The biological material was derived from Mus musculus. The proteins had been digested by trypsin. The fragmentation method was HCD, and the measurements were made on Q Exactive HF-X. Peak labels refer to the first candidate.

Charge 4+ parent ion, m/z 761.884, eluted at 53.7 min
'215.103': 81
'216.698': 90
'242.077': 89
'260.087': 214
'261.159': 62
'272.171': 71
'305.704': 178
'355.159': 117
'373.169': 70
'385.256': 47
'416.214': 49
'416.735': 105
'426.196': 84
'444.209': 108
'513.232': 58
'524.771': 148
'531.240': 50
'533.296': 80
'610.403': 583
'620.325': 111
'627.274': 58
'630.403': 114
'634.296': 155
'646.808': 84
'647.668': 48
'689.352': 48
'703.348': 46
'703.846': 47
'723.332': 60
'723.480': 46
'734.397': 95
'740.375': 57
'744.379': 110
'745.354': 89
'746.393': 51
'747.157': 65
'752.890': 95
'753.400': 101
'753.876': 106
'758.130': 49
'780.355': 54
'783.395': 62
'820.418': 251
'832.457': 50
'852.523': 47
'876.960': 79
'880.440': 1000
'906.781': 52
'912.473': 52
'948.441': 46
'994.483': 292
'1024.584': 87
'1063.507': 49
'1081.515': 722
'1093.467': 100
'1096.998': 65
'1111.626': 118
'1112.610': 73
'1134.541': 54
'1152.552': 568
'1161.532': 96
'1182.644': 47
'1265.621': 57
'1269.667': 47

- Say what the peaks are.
  - b2, 215.103
- internal-SGD-H2O, 242.077
- internal-SGD, 260.087
- y2, 272.171
- y5(2+), 305.704
- y3, 385.256
- internal-SEKA, 416.214
- internal-PTSAS, 444.209
- y5, 610.403
- b12(2+), 646.808
- b13(2+), 703.348
- b13(2+) 13C, 703.846
- b6, 723.332
- y6, 723.480
- y14(2+), 734.397
- b7, 780.355
- y16(2+), 820.418
- y7, 852.523
- y17(2+), 876.960
- y18(2+), 912.473
- y9, 1024.584
- b10, 1093.467
- b22(2+), 1096.998
- y10, 1111.626
- b23(2+), 1161.532
- y11, 1182.644
- y12, 1269.667

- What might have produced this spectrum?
  DVIEEHGPSEKAIN[Deamidated]GPTSASGDEIPKLPR (0.95)

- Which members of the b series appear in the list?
  b2, b6, b7, b10, b12, b13, b22 and b23.